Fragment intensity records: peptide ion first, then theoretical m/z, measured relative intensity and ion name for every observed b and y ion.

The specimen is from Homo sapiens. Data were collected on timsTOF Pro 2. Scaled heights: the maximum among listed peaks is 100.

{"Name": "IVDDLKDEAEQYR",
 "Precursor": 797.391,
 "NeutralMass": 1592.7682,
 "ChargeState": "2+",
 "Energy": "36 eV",
 "peakList": [[443.2137, 57, "b4"], [556.2977, 10, "b5"], [595.2834, 100, "y4"], [666.3206, 49, "y5"], [795.3632, 47, "y6"], [799.4196, 37, "b7"], [910.3901, 10, "y7"], [928.4622, 37, "b8"], [999.4993, 66, "b9"], [1038.4851, 43, "y8"]]}

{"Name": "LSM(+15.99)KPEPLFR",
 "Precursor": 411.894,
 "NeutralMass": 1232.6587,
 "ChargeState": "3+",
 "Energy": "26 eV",
 "peakList": [[322.1874, 5, "y2"], [348.1588, 8, "b3"], [379.7134, 5, "y6^2"], [435.2714, 9, "y3"], [443.7609, 17, "y7^2"], [517.2786, 10, "y8^2"], [532.3242, 43, "y4"], [560.7946, 17, "y9^2"], [661.3668, 11, "y5"], [702.3491, 5, "b6"], [758.4196, 100, "y6"], [799.4019, 3, "b7"], [886.5145, 11, "y7"]]}

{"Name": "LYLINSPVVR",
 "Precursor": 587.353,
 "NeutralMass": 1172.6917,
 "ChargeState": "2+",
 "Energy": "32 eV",
 "peakList": [[274.1874, 5, "y2"], [277.1547, 13, "b2"], [373.2558, 7, "y3"], [390.2387, 25, "b3"], [470.3085, 15, "y4"], [503.3228, 7, "b4"], [557.3406, 18, "y5"], [617.3657, 2, "b5"], [671.3835, 100, "y6"], [704.3978, 8, "b6"], [784.4676, 71, "y7"], [897.5516, 60, "y8"], [900.5189, 4, "b8"], [999.5873, 3, "b9"], [1060.6150, 10, "y9"]]}

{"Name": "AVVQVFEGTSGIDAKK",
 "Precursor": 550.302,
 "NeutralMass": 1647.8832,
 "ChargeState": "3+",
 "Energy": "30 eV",
 "peakList": [[270.1812, 77, "b3"], [275.2078, 40, "y2"], [346.2449, 49, "y3"], [398.2398, 81, "b4"], [438.7429, 38, "y9^2"], [461.2718, 33, "y4"], [497.3082, 69, "b5"], [503.2642, 38, "y10^2"], [574.3559, 19, "y5"], [576.7984, 46, "y11^2"], [626.3326, 49, "y12^2"], [631.3774, 54, "y6"], [644.3766, 47, "b6"], [690.3619, 36, "y13^2"], [718.4094, 67, "y7"], [739.8961, 62, "y14^2"], [773.4192, 19, "b7"], [789.4303, 24, "y15^2"], [819.4570, 32, "y8"], [830.4407, 35, "b8"], [876.4785, 100, "y9"], [931.4883, 19, "b9"], [1005.5211, 29, "y10"], [1018.5204, 12, "b10"], [1152.5895, 67, "y11"], [1251.6580, 32, "y12"]]}

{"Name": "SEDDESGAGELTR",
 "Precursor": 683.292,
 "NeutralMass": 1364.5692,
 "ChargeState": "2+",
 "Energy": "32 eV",
 "peakList": [[217.0819, 31, "b2"], [276.1666, 32, "y2"], [332.1088, 4, "b3"], [389.2507, 18, "y3"], [447.1358, 24, "b4"], [518.2933, 19, "y4"], [575.3148, 15, "y5"], [576.1784, 26, "b5"], [646.3519, 18, "y6"], [663.2104, 20, "b6"], [703.3734, 40, "y7"], [720.2319, 4, "b7"], [790.4053, 100, "y8"], [791.2690, 22, "b8"], [848.2905, 7, "b9"], [919.4479, 16, "y9"], [977.3331, 12, "b10"], [1034.4749, 4, "y10"], [1149.5018, 31, "y11"]]}

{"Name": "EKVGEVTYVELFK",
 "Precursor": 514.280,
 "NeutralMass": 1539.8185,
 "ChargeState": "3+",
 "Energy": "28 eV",
 "peakList": [[357.2133, 79, "b3"], [407.2653, 100, "y3"], [450.2473, 71, "y7^2"], [536.3079, 71, "y4"], [543.2773, 37, "b5"], [624.3295, 70, "b11^2"], [635.3763, 95, "y5"], [642.3457, 95, "b6"], [642.3477, 36, "y11^2"], [743.3934, 26, "b7"], [798.4396, 50, "y6"], [899.4873, 30, "y7"], [998.5557, 48, "y8"]]}

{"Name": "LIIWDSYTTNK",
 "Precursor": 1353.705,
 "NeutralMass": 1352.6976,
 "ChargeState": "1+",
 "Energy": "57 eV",
 "peakList": [[362.2034, 57, "y3"], [463.2511, 55, "y4"], [626.3144, 37, "y5"], [713.3464, 100, "y6"], [728.3978, 29, "b6"], [828.3734, 35, "y7"], [992.5088, 69, "b8"], [1014.4527, 49, "y8"], [1093.5564, 37, "b9"], [1127.5367, 53, "y9"]]}

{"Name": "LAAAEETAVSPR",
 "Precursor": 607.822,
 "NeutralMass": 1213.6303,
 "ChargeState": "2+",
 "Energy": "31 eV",
 "peakList": [[256.1656, 44, "b3"], [272.1717, 16, "y2"], [327.2027, 9, "b4"], [359.2037, 68, "y3"], [456.2453, 21, "b5"], [458.2722, 29, "y4"], [529.3093, 13, "y5"], [585.2878, 22, "b6"], [630.3569, 73, "y6"], [686.3356, 26, "b7"], [757.3727, 11, "b8"], [759.3995, 100, "y7"], [856.4411, 7, "b9"], [888.4421, 64, "y8"], [943.4731, 11, "b10"], [959.4792, 50, "y9"], [1030.5164, 38, "y10"], [1101.5535, 32, "y11"]]}